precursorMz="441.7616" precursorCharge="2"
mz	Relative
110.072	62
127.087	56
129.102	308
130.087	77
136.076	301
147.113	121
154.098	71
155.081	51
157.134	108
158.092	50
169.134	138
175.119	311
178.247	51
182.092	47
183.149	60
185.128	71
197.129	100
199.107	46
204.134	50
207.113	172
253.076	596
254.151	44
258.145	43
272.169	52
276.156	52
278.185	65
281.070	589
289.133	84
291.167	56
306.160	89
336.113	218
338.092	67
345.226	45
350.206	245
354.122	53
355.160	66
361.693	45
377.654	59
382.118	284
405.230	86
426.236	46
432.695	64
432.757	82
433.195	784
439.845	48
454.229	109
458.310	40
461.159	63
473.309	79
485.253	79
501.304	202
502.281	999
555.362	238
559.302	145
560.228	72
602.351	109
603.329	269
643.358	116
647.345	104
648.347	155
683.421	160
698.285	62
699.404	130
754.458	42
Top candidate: QAGAPLAVR
Est. probability: 90%
Formula: C38H67N13O11
Calculated mass: 881.5083 Da
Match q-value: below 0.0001
Order taken from the database: G3-A4, A7-V8
Marked peaks:
158.09 y1-17
175.12 y1
182.09 b2-18
278.19 y5(2+)
345.23 y3
432.76 p-18(2+)
458.31 y4
555.36 y5
683.42 y7
754.46 y8

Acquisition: The sample comes from Moorella thermoacetica ATCC 39073. Sample conditions: strain: ATCC 39073. Proteolysis was carried out with trypsin. For these measurements the instrument was Orbitrap Fusion Lumos and fragmentation was done by HCD.